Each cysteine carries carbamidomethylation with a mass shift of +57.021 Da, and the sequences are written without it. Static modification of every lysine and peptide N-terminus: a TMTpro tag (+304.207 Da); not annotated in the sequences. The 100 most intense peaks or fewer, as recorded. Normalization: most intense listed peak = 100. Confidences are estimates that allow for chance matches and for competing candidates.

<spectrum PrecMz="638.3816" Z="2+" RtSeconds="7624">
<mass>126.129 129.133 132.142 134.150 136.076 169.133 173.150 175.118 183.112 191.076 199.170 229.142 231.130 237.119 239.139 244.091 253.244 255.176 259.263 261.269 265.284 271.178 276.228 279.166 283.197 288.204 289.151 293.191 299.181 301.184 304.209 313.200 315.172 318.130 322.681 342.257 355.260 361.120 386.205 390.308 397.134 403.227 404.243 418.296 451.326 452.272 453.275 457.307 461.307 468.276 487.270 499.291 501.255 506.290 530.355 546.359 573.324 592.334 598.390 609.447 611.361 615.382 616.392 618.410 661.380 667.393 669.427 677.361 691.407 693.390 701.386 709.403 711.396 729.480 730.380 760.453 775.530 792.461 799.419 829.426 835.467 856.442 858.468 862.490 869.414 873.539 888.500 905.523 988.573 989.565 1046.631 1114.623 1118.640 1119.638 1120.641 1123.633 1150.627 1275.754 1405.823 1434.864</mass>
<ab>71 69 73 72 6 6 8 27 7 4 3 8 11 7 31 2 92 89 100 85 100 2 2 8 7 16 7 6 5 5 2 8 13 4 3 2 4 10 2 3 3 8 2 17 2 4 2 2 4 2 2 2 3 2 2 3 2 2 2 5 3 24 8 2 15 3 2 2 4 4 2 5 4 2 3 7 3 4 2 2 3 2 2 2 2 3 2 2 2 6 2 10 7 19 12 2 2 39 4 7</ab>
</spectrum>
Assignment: LQDVLDLR (more likely than not)
Observed mass: 1274.749 Da
Marked peaks:
126.129  reporter
129.133  reporter
132.142  reporter
134.150  reporter
175.118  y_1
271.178  y_2-NH3
288.204  y_2
386.205  y_3-NH3
390.308  a_1
403.227  y_3
418.296  b_1
499.291  y_4-NH3
546.359  b_2
615.382  y_5
661.380  b_3
760.453  b_4
858.468  y_7
873.539  b_5
988.573  b_6
1275.754  parent

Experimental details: Sample species: Cricetulus griseus. The sample: run type: fraction series; strain: CHO-K1 GS; material: cells; extract: tryptic peptides, high pH reversed-phase fraction; fraction: fraction 3. Cleaved with trypsin. Which instrument? timsTOF Pro.